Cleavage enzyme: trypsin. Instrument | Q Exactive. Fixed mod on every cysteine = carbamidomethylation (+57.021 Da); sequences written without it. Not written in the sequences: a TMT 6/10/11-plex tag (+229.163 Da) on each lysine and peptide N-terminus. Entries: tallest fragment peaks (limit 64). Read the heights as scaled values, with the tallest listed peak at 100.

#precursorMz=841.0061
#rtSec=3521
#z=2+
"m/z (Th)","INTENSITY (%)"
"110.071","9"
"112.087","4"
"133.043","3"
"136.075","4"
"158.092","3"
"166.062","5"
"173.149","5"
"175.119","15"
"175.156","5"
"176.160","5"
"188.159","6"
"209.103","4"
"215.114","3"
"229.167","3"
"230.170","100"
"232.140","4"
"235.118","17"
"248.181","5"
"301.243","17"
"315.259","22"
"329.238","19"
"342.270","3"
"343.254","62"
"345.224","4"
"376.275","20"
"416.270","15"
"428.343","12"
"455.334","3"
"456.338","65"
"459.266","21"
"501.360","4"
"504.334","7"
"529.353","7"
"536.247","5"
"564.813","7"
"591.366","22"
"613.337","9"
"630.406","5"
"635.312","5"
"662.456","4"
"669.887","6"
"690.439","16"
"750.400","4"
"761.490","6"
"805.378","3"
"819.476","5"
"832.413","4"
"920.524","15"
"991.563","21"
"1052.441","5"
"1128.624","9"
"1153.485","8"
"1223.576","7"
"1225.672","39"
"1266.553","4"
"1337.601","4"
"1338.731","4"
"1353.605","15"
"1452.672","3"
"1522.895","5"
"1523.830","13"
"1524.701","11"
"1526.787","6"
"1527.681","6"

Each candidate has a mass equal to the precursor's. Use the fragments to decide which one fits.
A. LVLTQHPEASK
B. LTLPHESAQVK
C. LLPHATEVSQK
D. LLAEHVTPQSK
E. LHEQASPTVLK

Select C (LLPHATEVSQK). Compare the matched b and y ions: 4 for A, 5 for B, 13 for C, 8 for D and 4 for E.

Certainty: 99%
Peak annotations: 230.170: intact tag | 456.338: b2+ | 343.254: b1+ | 1225.672: y9+ | 591.366: y3+ | 315.259: a1+ | 376.275: y1+ | 235.118: int(PH) | 920.524: y6+ | 428.343: a2+ | 110.071: immonium H | 613.337: y9++ | 1128.624: y8+ | 564.813: y8++ | 504.334: y2+ | 761.490: b5+ | 669.887: y10++ | 635.312: int(PHATEV) | 819.476: y5+ | 536.247: int(PHATE) | 209.103: int(HA)